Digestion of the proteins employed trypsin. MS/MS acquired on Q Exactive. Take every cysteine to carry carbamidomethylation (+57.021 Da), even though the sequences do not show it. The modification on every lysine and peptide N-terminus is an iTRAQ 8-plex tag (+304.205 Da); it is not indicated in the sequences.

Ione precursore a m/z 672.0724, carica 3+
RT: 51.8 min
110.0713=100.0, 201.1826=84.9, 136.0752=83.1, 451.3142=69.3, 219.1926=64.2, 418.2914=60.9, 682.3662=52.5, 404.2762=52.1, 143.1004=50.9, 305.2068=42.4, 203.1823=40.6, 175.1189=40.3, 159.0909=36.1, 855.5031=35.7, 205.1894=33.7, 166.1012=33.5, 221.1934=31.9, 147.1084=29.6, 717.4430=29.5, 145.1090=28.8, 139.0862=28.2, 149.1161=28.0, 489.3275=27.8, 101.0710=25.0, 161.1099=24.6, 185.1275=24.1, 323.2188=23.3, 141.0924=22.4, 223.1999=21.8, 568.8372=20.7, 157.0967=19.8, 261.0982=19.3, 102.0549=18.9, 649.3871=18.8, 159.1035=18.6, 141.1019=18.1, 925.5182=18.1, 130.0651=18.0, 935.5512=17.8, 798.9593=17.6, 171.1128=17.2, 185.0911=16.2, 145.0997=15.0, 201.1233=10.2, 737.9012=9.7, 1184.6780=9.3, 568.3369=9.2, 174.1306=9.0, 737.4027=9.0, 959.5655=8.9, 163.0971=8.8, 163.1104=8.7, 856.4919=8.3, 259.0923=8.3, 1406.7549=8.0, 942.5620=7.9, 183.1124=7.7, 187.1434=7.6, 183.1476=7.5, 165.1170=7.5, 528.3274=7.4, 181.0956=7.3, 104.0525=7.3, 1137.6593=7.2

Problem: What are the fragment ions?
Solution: y1 +K 451.3142 | y5 942.5620 | y6^2+ +I 528.3274 | y7 +E 1184.6780 | y8^2+ +I 649.3871 | y11^2+ +ALD 798.9593 | b1 +L 418.2914 | b2 +A 489.3275 | b4 +LD 717.4430 | b6 +IE 959.5655 | y5-17 925.5182 | E immonium 102.0549 | Y immonium 136.0752

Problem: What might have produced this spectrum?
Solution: LALDIEIATYRK [confident, 99%]